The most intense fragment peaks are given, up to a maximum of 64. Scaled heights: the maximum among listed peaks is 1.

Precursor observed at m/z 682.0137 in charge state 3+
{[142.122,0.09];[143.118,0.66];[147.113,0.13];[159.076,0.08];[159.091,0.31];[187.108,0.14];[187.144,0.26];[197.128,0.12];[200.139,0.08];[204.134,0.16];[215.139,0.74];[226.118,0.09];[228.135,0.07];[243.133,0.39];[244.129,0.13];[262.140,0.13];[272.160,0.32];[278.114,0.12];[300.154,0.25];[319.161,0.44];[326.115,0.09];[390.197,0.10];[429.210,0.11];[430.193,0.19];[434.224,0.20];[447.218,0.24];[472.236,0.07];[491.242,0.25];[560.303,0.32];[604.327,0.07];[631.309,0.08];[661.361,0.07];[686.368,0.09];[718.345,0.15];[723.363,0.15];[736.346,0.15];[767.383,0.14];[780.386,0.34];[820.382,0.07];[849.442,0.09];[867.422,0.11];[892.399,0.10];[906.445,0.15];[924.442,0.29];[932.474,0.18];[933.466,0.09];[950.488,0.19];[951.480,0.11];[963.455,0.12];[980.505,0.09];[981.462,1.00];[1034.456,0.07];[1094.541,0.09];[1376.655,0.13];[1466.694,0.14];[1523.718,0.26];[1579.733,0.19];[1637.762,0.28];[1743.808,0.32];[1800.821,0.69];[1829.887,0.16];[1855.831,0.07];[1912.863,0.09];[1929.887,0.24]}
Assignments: y1 +K (147.113), y2 +D(+57.02) (319.161), y3 +Q (447.218), y4 +L (560.303), y5 +Y (723.363), y6 +G (780.386), y7 +S (867.422), y8 +G (924.442), y9 +G (981.462), y10 +I (1094.541), y16 (1829.887), b2 +IT (215.139), b6 (686.368), b7 +Y (849.442), b8 +T (950.488), y3-H2O (429.210), y3-NH3 (430.193), y9-H2O (963.455), b2-H2O (197.128), b8-H2O (932.474), b8-NH3 (933.466), a2 (187.144), int. IGG (228.135), int. DK (244.129), int. TIG (272.160), int. IDKD (472.236)
Proposed sequence: ITIDKDYTIGGSGYLQD(+57.02)K
Match confidence: 50%
Close rivals: ITIDKDYTIGGSGYLQDK(+57.02) (prob. 20%)
These differ only in where the modification sits.

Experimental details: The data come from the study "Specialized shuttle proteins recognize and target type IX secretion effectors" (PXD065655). Organism: Flavobacterium johnsoniae. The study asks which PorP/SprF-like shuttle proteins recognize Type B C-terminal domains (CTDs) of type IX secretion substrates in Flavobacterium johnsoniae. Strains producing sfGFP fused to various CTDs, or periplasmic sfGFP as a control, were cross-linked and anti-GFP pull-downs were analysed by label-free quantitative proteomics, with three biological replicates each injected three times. The sample: strain: CJ1827 (streptomycin-resistant derivative of ATCC 17061); material: cell lysate; medium: Casitone Yeast Extract (CYE); extract: anti-GFP co-immunoprecipitation after DSSO cross-linking. For digestion, trypsin was used. Instrument of acquisition: Q Exactive Plus. The peak lists were processed by MaxQuant, which moves fragments of known charge to their 1+ m/z.